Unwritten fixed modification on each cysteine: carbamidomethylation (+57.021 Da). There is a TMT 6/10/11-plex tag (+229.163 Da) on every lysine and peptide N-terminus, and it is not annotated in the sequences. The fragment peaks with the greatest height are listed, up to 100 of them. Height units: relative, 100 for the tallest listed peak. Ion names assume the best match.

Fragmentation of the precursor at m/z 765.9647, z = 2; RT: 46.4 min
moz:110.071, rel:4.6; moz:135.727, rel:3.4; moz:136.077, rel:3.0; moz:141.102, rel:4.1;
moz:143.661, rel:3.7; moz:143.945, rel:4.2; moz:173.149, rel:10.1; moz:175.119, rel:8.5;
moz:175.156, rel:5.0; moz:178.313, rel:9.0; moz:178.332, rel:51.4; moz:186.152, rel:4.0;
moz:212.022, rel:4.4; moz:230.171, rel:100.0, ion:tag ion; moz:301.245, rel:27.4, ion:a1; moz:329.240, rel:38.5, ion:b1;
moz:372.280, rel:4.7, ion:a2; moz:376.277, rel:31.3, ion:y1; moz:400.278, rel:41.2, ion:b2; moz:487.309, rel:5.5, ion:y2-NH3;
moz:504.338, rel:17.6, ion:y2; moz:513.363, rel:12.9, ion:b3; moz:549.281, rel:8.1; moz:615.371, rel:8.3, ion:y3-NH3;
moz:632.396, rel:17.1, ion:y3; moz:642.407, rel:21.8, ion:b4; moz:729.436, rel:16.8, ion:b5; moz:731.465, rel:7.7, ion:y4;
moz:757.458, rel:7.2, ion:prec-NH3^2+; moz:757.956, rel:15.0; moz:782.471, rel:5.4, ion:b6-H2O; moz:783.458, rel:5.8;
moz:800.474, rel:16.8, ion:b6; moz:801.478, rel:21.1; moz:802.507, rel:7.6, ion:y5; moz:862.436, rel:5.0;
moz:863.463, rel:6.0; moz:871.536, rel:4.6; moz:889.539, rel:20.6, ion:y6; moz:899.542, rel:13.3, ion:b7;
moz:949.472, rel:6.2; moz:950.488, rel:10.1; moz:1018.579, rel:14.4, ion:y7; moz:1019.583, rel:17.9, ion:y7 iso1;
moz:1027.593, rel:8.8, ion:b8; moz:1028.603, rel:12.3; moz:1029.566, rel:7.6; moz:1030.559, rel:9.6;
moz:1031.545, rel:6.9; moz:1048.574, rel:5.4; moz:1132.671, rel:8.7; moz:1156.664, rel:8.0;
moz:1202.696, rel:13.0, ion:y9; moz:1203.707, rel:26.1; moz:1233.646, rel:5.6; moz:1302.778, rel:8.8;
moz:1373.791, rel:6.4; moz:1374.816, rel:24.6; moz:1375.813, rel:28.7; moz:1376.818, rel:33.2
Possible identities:
#1 VAIESAVQQK (confidence 99%)
Molecular formula: C62[13C]8H121N15[15N]2O20
Calculated monoisotopic mass: 1529.9183 Da
Backbone bonds with an ion: 9 of 9
Protein match: AT-rich interactive domain-containing protein 2 (ARID2, Q68CP9)
Protein's organism: Homo sapiens
Stretches of unproven order: none

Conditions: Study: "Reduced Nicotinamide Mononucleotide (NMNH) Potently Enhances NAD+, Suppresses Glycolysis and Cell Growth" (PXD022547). This one is from Homo sapiens. Digestion: trypsin. Recorded with HCD fragmentation (instrument: Orbitrap Fusion Lumos).